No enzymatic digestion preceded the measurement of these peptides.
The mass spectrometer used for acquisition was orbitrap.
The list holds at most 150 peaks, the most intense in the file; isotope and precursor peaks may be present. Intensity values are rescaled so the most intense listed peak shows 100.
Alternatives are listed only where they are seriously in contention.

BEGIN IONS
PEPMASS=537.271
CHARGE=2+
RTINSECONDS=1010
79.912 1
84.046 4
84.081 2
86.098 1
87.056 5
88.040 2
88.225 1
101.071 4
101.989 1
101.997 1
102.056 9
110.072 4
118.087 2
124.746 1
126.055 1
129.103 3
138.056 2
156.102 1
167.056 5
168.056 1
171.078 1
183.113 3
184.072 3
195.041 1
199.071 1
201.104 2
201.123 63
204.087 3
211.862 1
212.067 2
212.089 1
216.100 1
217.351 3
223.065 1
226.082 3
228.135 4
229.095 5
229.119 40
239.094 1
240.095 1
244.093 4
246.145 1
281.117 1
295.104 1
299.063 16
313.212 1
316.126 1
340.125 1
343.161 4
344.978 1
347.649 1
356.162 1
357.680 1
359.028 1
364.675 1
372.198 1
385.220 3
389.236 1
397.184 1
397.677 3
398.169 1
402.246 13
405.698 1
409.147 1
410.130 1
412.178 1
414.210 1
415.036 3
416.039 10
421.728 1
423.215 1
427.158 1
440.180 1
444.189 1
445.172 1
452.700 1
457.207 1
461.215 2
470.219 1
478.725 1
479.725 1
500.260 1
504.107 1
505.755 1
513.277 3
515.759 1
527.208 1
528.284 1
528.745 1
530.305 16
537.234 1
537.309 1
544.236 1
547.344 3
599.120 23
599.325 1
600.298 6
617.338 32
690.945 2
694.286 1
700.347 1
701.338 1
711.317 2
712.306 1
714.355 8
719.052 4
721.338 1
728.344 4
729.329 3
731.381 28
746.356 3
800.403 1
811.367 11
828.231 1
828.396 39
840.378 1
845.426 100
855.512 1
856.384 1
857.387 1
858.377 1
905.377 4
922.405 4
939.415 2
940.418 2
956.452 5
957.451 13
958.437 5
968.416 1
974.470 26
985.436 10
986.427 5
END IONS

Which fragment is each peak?
118.09 y1 +V | 246.15 y2 +Q | 402.25 y3 +R | 530.31 y4 +Q | 617.34 y5 +S | 731.38 y6 +N | 845.43 y7 +N | 423.22 y7(2+) | 974.47 y8 +E | 229.12 b2 +VE | 343.16 b3 +N | 457.21 b4 +N | 544.24 b5 +S | 828.40 b7 +QR | 956.45 b8 +Q | 228.14 y2-H2O | 385.22 y3-NH3 | 513.28 y4-NH3 | 599.33 y5-H2O | 714.36 y6-NH3 | 357.68 y6-NH3(2+) | 414.21 y7-H2O(2+) | 440.18 b4-NH3 | 527.21 b5-NH3 | 811.37 b7-NH3 | 405.70 b7-H2O(2+) | 470.22 b8-NH3(2+) | 201.12 a2 | 800.40 a7 | 226.08 internal EN-H2O | 229.10 internal NN | 244.09 internal EN | 316.13 internal NNS | 372.20 internal SQR | 500.26 internal SQRQ | 84.05 imm E-H2O | 87.06 imm N | 101.07 imm Q | 102.06 imm E

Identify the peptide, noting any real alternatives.
VENNSQRQV
Probability correct: 0.99

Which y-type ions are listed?
y1, y2, y3, y4, y5, y6, y7 and y8.

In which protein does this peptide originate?
E3 ubiquitin-protein ligase RLIM (RLIM, Q9NVW2), residues 168 to 176.

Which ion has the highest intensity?
The ion at m/z 845.426 is y7, corresponding to the last 7 residues (NNSQRQV), charge 1+.

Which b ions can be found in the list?
b2, b3, b4, b5, b7 and b8.